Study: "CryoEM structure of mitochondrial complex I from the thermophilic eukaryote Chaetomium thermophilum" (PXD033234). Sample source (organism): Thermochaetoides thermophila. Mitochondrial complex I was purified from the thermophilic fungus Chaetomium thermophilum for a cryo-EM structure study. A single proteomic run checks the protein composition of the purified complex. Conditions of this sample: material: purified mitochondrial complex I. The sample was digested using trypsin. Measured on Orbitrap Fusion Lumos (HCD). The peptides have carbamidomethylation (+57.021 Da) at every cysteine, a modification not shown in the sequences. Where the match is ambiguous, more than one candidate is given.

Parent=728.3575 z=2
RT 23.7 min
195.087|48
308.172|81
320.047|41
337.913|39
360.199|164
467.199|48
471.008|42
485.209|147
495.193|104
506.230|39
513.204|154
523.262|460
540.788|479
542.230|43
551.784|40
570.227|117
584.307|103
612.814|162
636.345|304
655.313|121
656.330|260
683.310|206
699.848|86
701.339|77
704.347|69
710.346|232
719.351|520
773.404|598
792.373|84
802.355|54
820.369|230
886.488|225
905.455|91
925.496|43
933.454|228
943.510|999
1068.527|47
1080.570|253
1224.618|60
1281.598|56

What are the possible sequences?
GSSGSHGLHIYGQR
Posterior probability: 99%

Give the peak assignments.
195.087 is internal-HG | 308.172 is internal-HGL | 360.199 is y3 | 485.209 is a6 | 495.193 is b6-H2O | 506.230 is y4-NH3 | 513.204 is b6 | 523.262 is y4 | 540.788 is y9(2+) | 542.230 is a7 | 570.227 is b7 | 584.307 is y10(2+) | 612.814 is y11(2+) | 636.345 is y5 | 655.313 is a8 | 656.330 is y12(2+) | 683.310 is b8 | 699.848 is y13(2+) | 719.351 is parent-H2O(2+) | 773.404 is y6 | 792.373 is a9 | 802.355 is b9-H2O | 820.369 is b9 | 886.488 is y7 | 905.455 is a10 | 933.454 is b10 | 943.510 is y8 | 1080.570 is y9 | 1224.618 is y11 | 1281.598 is b13